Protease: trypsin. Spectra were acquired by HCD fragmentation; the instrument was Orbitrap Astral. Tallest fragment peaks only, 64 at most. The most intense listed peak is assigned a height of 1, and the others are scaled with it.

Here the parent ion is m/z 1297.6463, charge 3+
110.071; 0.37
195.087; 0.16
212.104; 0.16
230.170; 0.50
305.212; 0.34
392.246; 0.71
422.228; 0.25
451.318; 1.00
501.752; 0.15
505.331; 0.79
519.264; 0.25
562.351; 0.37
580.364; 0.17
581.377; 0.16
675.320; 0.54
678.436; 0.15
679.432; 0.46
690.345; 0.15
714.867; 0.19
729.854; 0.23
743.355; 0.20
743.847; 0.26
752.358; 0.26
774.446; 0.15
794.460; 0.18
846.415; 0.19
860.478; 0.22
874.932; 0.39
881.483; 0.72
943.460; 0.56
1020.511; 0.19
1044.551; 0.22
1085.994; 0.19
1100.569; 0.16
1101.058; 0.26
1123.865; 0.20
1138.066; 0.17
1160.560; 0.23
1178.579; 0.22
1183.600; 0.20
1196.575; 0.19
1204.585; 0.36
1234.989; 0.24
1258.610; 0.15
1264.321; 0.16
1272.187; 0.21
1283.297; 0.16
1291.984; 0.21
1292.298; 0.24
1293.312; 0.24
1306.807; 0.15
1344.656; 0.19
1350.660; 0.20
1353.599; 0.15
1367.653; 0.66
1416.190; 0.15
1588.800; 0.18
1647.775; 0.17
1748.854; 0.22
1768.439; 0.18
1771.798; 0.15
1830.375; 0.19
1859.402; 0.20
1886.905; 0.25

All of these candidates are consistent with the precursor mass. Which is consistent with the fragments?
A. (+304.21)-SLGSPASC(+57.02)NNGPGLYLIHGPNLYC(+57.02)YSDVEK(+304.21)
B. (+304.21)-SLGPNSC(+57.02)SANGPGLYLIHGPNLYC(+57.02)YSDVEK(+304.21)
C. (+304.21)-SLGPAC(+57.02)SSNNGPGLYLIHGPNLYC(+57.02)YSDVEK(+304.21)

Candidate B. Series b and y, matched ions: 18 for A, 20 for B and 18 for C.

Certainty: almost certain, 99%
Assignments: 451.32 -> y1, 580.36 -> y2, 679.43 -> y3, 794.46 -> y4, 881.48 -> y5, 1044.55 -> y6, 1204.59 -> y7, 1367.65 -> y8, 846.42 -> y11^2, 1748.85 -> y12, 874.93 -> y12^2, 943.46 -> y13^2, 1138.07 -> y16^2, 392.25 -> b1, 505.33 -> b2, 562.35 -> b3, 860.48 -> b6, 1020.51 -> b7, 1178.58 -> b9, 1100.57 -> b19^2, 675.32 -> y8-H2O^2, 1160.56 -> b9-H2O, 1647.78 -> b28-NH3^2, 1291.98 -> precursor-NH3^3, 195.09 -> int HG, 212.10 -> int PN, 110.07 -> imm(H), 305.21 -> intact tag